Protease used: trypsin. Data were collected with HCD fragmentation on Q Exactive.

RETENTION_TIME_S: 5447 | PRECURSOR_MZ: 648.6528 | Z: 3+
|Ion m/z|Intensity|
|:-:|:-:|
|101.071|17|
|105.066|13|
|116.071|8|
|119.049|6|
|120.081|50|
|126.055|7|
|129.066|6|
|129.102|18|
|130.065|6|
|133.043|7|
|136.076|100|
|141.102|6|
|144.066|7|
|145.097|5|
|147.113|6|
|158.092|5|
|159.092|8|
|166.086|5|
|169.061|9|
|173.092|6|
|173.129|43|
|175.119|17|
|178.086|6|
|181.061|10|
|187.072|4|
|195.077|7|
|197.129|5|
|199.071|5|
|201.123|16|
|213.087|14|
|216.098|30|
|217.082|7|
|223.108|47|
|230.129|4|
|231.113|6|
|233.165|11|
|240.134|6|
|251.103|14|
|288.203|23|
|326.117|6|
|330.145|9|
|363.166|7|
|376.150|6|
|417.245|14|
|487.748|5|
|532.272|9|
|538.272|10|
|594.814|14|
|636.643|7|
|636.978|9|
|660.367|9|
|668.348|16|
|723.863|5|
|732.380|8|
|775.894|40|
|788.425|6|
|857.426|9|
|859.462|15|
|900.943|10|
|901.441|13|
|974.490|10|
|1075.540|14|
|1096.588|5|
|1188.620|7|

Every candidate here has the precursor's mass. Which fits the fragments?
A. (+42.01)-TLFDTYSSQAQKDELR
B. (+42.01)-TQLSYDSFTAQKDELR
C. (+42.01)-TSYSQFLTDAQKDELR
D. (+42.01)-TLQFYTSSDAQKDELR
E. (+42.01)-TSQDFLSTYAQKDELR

Answer: C, (+42.01)-TSYSQFLTDAQKDELR.

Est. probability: 99%
Fragment assignments: 101.071 -> Imm-Q, 116.071 -> a1, 120.081 -> Imm-F, 136.076 -> Imm-Y, 144.066 -> b1, 158.092 -> y1-NH3, 175.119 -> y1, 187.072 -> int(DA), 199.071 -> int(TD-H2O), 213.087 -> b2-H2O, 216.098 -> int(SQ), 217.082 -> int(TD), 223.108 -> int(SY-CO), 251.103 -> int(SY), 288.203 -> y2, 363.166 -> int(SQF), 376.150 -> b3-H2O, 417.245 -> y3, 487.748 -> y8++, 532.272 -> y4, 538.272 -> y9++, 594.814 -> y10++, 660.367 -> y5, 668.348 -> y11++, 723.863 -> y12-NH3++, 732.380 -> y12++, 775.894 -> y13++, 788.425 -> y6, 857.426 -> y14++, 859.462 -> y7, 900.943 -> y15++, 901.441 -> y15++ isotope, 974.490 -> y8, 1075.540 -> y9, 1188.620 -> y10